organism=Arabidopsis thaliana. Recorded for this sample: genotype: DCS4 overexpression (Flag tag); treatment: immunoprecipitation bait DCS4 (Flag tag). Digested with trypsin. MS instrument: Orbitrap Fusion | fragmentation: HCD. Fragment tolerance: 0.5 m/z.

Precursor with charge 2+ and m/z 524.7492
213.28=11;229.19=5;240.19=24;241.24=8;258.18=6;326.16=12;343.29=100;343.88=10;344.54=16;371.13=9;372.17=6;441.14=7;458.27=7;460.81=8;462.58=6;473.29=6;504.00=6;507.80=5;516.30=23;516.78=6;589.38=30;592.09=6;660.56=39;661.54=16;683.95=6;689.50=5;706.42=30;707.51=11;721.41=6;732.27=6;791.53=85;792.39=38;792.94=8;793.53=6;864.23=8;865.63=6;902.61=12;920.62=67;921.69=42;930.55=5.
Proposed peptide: KEMAMDPAR 99%
Modifications: none | Elemental formula: C42H73N13O14S2 | Calculated mass: 1047.4841 Da | Bonds covered: 6 of 8 | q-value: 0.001 | Observed mass: 1047.484 Da
Peak identities:
229.19  y2-NH3
240.19  b2-H2O
258.18  b2
326.16  y3-NH3
343.29  y3
371.13  b3-H2O
458.27  y4
460.81  y8++
589.38  y5
660.56  y6
661.54  y6 isotope
689.50  b6-NH3
706.42  b6
707.51  b6 isotope
791.53  y7
792.39  y7 isotope
902.61  y8-H2O
920.62  y8
921.69  y8 isotope